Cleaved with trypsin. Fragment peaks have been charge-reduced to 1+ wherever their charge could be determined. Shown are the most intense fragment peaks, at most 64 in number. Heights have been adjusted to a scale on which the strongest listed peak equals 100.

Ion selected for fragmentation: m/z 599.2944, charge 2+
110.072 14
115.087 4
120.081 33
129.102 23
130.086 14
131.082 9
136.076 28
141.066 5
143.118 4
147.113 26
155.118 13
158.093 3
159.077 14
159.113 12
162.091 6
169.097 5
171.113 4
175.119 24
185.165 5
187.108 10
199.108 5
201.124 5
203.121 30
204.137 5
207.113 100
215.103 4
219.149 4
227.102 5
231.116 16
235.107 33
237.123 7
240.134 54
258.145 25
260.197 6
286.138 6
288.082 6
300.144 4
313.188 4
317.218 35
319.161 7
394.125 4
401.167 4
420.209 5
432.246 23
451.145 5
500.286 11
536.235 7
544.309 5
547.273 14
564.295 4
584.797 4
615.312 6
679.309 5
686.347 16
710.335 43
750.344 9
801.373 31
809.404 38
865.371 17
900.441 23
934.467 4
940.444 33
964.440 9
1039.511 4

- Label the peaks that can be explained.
  y1 (147.113) | y2 (260.197) | y3 (317.218) | y4 (432.246) | y5 (547.273) | y6 (710.335) | y7 (809.404) | y8 (940.444) | y9 (1039.511) | b2 (159.077) | b3 (258.145) | y1-H2O (129.102) | y1-NH3 (130.086) | b2-H2O (141.066) | b3-H2O (240.134) | a2 (131.082) | internal DGL (286.138) | internal DDG (288.082) | internal YDD (394.125) | internal DDGL (401.167) | internal YDDG (451.145) | Imm-Y (136.076)

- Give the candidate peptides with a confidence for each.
  ASVMVYDDGLK
Confidence: 99%

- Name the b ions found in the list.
  b2 and b3.

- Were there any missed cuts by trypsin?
  None present.